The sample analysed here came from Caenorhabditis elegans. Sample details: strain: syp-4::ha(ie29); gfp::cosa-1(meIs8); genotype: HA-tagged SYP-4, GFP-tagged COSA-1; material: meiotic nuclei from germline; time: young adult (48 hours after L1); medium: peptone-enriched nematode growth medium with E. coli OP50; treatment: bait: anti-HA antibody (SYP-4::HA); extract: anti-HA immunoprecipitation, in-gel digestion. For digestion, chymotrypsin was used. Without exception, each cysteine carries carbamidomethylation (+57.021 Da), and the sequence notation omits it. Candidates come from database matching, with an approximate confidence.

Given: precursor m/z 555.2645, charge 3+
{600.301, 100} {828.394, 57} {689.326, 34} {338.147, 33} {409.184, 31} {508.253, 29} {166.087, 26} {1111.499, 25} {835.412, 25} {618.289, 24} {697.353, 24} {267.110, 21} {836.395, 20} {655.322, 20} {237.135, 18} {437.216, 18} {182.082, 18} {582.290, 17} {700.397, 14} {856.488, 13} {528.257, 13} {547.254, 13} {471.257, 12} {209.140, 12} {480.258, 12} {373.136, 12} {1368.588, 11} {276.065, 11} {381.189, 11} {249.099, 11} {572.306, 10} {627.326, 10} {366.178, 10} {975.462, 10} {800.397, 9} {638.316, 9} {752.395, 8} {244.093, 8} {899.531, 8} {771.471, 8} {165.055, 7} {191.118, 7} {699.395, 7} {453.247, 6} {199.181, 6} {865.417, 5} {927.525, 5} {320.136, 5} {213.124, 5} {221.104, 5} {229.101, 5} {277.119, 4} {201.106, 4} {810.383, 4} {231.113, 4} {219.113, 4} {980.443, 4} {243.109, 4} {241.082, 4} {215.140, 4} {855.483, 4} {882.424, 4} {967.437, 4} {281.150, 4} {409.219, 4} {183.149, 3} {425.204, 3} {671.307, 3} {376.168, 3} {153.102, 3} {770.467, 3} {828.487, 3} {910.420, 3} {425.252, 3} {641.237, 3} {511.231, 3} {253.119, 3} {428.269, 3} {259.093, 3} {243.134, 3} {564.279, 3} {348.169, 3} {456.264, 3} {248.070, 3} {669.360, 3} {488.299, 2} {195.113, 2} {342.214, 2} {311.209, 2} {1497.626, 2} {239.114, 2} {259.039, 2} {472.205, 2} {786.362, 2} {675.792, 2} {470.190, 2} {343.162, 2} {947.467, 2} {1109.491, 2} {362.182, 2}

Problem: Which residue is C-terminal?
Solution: Tyrosine, symbol Y.

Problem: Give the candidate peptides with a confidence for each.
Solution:
1. KVNEEPMFAAEHVY [0.99]

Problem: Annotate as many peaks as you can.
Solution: 600.301 b5 | 828.394 b7 | 689.326 y6 | 338.147 AEH internal | 409.184 AAEH internal | 618.289 y5 | 697.353 b6 | 836.395 y7 | 437.216 AEHV internal | 182.082 y1 | 582.290 b5-18 | 547.254 y4 | 471.257 b4 | 373.136 NEE internal | 572.306 a5 | 366.178 EHV internal | 975.462 b8 | 800.397 a7 | 453.247 b4-18 | 320.136 AEH-18 internal | 810.383 b7-18 | 967.437 y8 | 281.150 y2 | 376.168 PMF internal | 348.169 EHV-18 internal | 669.360 a6 | 342.214 b3 | 472.205 VNEE internal | 470.190 NEEP internal | 343.162 VNE internal | 947.467 a8

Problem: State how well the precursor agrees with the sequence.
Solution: Calculated m/z: 555.2643; error: +0.3 ppm.

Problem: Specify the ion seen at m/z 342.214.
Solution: m/z 342.214 is labelled b3, which refers to the first 3 residues (KVN), charge 1+.

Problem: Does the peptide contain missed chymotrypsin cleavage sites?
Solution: 1 missed: after F8.